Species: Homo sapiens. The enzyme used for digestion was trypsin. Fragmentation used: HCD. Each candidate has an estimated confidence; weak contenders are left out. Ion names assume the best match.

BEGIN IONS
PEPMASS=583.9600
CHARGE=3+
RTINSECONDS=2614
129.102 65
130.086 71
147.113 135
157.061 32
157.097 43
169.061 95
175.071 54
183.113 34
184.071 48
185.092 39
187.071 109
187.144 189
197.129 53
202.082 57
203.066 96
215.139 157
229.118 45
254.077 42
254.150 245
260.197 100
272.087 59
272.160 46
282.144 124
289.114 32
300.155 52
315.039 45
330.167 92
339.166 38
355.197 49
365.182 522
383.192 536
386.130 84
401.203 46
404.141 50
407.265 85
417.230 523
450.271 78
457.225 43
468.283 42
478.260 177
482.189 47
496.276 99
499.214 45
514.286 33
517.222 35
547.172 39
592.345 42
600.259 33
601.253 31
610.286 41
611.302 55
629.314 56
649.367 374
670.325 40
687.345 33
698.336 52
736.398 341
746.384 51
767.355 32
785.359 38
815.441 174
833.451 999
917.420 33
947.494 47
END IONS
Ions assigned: 147.113: y(1), 260.197: y(2), 407.265: y(3), 592.345: y(5), 649.367: y(6), 736.398: y(7), 833.451: y(8), 417.230: y(8)^2, 947.494: y(9), 187.071: b(2), 300.155: b(3), 401.203: b(4), 514.286: b(5), 629.314: b(6), 917.420: b(9), 129.102: y(1)-H2O, 130.086: y(1)-NH3, 815.441: y(8)-H2O, 610.286: y(12)-NH3^2, 169.061: b(2)-H2O, 282.144: b(3)-H2O, 383.192: b(4)-H2O, 496.276: b(5)-H2O, 611.302: b(6)-H2O, 698.336: b(7)-H2O, 272.160: a(3), 157.061: internal SS-H2O, 157.097: internal PS-CO, 175.071: internal SS, 184.071: internal SN-H2O, 185.092: internal PS, 187.144: internal IT-CO, 197.129: internal IT-H2O, 202.082: internal SN, 203.066: internal N(deam)S, 215.139: internal IT, 229.118: internal LN(deam), 289.114: internal SSN, 330.167: internal TLN(deam), 404.141: internal N(deam)SSN
Putative peptide: EGITLN(deam)SSNPSGNAFLK
Reliability: high, 99%
PTMs: deamidation on N6
Intensity explained: 74%
Bond coverage: 13 of 16
Protein's organism: Homo sapiens
Neutral mass: 1748.858 Da
Residues whose order the peaks leave open: E1-G2, N13-A14